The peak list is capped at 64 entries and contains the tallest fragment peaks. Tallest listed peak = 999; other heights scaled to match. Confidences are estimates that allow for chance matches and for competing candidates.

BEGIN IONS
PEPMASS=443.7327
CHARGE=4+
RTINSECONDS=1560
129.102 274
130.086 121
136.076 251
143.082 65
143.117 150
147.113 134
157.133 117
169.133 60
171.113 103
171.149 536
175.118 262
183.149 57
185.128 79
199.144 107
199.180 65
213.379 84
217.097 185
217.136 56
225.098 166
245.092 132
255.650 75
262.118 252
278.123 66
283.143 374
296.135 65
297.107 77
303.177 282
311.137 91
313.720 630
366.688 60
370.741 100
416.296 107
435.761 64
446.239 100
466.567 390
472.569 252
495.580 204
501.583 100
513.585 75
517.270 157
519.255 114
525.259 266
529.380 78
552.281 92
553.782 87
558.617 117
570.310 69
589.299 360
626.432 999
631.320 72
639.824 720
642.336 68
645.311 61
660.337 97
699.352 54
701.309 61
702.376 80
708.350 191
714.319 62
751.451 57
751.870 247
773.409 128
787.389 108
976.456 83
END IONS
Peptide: VVASHTAIFREEEQR (confidence 0.99)
PTMs: none; Formula: C76H122N24O25; Monoisotopic mass: 1770.9013 Da; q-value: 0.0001; Observed mass: 1770.902 Da; Stretches of unproven order: I8-E13
Identified fragments:
175.12 → y1
303.18 → y2
553.78 → y8++
589.30 → y9++
639.82 → y10++
708.35 → y11++
472.57 → y11+++
751.87 → y12++
501.58 → y12+++
787.39 → y13++
525.26 → y13+++
199.14 → b2
976.46 → y7-NH3
699.35 → y11-H2O++
171.15 → a2
278.12 → internal ASH-H2O
296.14 → internal ASH

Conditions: This sample is of Maribacter sp. MAR_2009_72 origin. The digestion used trypsin. The instrument was Q Exactive HF, and the fragmentation method was HCD.